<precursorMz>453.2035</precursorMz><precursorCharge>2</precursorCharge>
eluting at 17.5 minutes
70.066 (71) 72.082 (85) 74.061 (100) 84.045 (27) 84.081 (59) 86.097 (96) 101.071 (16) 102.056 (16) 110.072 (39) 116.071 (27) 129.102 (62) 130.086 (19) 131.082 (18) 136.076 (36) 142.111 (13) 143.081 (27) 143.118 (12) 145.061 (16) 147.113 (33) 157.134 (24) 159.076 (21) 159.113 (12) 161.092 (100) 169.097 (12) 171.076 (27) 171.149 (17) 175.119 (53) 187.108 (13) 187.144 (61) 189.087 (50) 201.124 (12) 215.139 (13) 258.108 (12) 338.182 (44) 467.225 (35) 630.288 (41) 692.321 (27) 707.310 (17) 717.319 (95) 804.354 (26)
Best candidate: TSSYEYR
Certainty: 99%
Formula: C39H56N10O15
Mass error: -0.2 ppm
Share of listed intensity explained: 44%
Peak assignments: a2 = 161.092; a1 = 74.061; y5 = 717.319; y1 = 175.119; b2 = 189.087; y2 = 338.182; y4 = 630.288; imm(Y) = 136.076; y3 = 467.225; imm(E-H2O) = 84.045; b2-H2O = 171.076; y6 = 804.354; imm(E) = 102.056; b3-H2O = 258.108

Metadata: Biological source: Methylocystis hydrogenophila. Sample details: strain: SC2; material: cells. Digestion: trypsin. The mass spectrometer used for acquisition was Q Exactive.